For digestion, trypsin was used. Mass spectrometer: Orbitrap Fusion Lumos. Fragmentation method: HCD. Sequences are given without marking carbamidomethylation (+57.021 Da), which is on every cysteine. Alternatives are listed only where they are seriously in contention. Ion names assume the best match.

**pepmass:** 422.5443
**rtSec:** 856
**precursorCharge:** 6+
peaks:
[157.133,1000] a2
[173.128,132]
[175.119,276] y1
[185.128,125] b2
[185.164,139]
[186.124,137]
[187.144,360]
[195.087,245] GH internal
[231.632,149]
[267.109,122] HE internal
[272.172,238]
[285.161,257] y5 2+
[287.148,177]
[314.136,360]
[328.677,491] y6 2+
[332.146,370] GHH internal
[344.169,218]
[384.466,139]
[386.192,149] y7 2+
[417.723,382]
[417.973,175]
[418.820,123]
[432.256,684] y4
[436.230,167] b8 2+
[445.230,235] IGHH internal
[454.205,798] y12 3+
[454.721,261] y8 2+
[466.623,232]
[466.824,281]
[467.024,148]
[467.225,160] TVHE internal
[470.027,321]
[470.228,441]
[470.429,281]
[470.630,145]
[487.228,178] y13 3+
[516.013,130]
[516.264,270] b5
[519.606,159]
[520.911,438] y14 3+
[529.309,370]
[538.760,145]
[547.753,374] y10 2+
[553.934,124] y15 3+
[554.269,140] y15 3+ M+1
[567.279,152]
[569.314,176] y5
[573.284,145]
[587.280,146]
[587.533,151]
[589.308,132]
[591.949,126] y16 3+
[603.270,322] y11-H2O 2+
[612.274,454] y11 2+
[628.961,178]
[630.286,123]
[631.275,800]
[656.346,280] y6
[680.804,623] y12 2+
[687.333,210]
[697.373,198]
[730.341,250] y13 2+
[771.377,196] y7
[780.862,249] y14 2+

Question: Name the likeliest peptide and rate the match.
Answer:
1. AIGHHIQNVTVHEGEHDSHGSIR - 99%

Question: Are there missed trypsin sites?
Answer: Zero missed sites.

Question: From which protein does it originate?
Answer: Bet v I/Major latex protein domain-containing protein (At4g23680, A0A178V4S8), residues 34 to 56; it is shared, with other genes numbering 1.

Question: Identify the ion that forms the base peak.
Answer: The ion a2 gives the peak at m/z 157.133; it corresponds to the first 2 residues (AI), charge 1+, minus CO.